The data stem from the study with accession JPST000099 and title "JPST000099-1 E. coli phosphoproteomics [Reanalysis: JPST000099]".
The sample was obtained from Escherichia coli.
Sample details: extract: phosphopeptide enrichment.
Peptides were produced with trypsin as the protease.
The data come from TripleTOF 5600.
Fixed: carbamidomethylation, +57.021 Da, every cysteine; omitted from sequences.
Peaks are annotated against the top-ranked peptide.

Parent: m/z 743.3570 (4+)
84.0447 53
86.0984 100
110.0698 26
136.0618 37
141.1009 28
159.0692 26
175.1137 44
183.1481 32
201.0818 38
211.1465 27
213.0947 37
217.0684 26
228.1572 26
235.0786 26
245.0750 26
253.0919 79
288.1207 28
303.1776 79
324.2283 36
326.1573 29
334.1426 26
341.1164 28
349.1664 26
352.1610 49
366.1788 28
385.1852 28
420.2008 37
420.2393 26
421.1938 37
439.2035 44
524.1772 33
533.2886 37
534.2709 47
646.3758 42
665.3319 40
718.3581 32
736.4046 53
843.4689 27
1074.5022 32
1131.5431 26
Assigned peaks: 84.0447 -> immonium E-18, 86.0984 -> immonium L/I, 110.0698 -> immonium H, 235.0786 -> b2-18, 253.0919 -> b2, 324.2283 -> int PLL, 334.1426 -> b3-18, 349.1664 -> y3, 352.1610 -> b3, 420.2008 -> y4, 533.2886 -> y5, 534.2709 -> b5-18, 646.3758 -> y6, 736.4046 -> b7, 1131.5431 -> y11
Best hit: DHVSILAMNEDEAEALTGESDPLLASDK, probability 90%
Precursor error: +6.0 ppm | Cleavages seen: 8 of 27 | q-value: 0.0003 | Protein match: Guanosine-inosine kinase (gsk, P0AEW8) | Protein positions: 246-273 | Species: Escherichia coli | Measured neutral mass: 2969.399 Da | Order not fixed by the main ion series: D1-H2, S4-A7, M8-T17, G18-P22, S26-K28